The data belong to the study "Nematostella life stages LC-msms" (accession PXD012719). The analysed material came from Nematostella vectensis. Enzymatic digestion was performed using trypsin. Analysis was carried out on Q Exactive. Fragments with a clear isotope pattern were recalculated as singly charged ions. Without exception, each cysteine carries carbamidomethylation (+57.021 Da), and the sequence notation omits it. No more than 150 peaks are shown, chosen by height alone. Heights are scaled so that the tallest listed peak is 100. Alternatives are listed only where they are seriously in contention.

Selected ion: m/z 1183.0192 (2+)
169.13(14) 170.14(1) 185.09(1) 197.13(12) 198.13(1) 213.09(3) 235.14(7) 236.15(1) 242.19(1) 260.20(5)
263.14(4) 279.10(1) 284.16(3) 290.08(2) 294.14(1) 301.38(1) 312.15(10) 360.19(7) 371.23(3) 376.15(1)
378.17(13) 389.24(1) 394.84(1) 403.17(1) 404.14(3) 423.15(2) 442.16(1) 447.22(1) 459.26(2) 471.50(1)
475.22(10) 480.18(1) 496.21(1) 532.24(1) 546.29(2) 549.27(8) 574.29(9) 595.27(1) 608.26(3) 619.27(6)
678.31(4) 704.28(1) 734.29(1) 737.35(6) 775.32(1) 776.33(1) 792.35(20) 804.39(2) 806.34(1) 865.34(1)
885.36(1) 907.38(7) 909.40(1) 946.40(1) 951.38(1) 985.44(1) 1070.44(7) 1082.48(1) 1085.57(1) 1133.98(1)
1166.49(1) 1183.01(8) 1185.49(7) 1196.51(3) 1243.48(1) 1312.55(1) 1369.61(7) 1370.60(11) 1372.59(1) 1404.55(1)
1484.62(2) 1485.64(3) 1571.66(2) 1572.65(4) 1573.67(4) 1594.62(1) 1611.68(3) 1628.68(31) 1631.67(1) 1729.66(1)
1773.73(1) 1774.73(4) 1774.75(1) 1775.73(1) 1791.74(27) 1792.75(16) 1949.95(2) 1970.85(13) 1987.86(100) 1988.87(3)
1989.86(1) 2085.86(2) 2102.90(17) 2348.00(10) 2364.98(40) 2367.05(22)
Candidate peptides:
1. VYDPVYGSDGKNYDNECELK 0.99
Mods: only the fixed ones
Formula: C102H149N25O38S
Precursor error: +0.9 ppm
Intensity explained: 75%
Backbone bonds with an ion: 15 of 19
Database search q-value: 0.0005
Precursor neutral mass: 2364.024 Da
Residues the ladder does not order: V1-Y2, G10-N12, L19-K20
Matched peaks: 169.13 = internal-PV-CO | 170.14 = internal-PV-CO+i | 185.09 = internal-DP-CO | 197.13 = internal-PV | 198.13 = internal-PV+i | 213.09 = internal-DP | 235.14 = a2 | 236.15 = a2+i | 242.19 = y2-H2O | 260.20 = y2 | 263.14 = b2 | 279.10 = internal-YD | 290.08 = internal-EC | 312.15 = internal-DPV | 360.19 = internal-PVY | 371.23 = y3-H2O | 376.15 = internal-YDP | 378.17 = b3 | 389.24 = y3 | 403.17 = internal-CEL | 423.15 = internal-YGSD | 447.22 = a4 | 475.22 = b4 | 532.24 = y4-NH3 | 546.29 = a5 | 549.27 = y4 | 574.29 = b5 | 619.27 = internal-PVYGSD | 678.31 = y5 | 737.35 = b6 | 792.35 = y6 | 806.34 = y14-NH3²⁺ | 907.38 = y7 | 985.44 = y17-H2O²⁺ | 1070.44 = y8 | 1166.49 = y9-H2O | 1183.01 = prec²⁺ | 1369.61 = y11 | 1484.62 = y12 | 1571.66 = y13 | 1611.68 = y14-NH3 | 1628.68 = y14 | 1773.73 = y15-H2O | 1774.73 = y15-NH3 | 1775.73 = y15-NH3+i | 1791.74 = y15 | 1792.75 = y15+i | 1970.85 = y17-NH3 | 1987.86 = y17 | 1988.87 = y17+i | 2085.86 = y18-NH3 | 2102.90 = y18